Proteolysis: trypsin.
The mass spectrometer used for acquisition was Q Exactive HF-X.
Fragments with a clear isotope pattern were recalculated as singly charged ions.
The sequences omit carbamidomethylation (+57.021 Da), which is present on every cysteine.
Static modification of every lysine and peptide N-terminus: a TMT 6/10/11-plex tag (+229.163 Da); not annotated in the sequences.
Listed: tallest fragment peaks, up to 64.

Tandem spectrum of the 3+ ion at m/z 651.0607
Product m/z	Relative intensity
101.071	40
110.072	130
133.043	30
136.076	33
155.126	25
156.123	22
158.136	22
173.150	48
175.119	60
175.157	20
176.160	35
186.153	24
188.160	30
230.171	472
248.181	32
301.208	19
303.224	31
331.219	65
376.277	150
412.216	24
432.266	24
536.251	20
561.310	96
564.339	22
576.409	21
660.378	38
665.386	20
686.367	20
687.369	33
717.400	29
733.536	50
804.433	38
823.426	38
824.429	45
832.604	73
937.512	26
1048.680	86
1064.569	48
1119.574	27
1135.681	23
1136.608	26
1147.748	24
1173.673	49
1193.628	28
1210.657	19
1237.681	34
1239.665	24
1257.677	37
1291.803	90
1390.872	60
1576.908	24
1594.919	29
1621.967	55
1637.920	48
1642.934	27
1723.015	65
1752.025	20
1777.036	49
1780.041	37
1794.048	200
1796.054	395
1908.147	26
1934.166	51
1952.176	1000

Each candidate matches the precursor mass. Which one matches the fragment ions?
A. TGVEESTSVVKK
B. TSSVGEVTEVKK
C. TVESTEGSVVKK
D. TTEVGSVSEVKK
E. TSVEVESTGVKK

Best fit: D
Per candidate, the matched b and y ions number 5 for A, 5 for B, 5 for C, 14 for D and 5 for E.

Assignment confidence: almost certain
Fragment annotation: {"230.171": "tag ion", "303.224": "a1", "331.219": "b1", "376.277": "y1", "432.266": "b2", "561.310": "b3", "660.378": "b4", "717.400": "b5", "733.536": "y2", "804.433": "b6", "832.604": "y3", "1048.680": "y5", "1119.574": "b9", "1147.748": "y6", "1291.803": "y8", "1390.872": "y9"}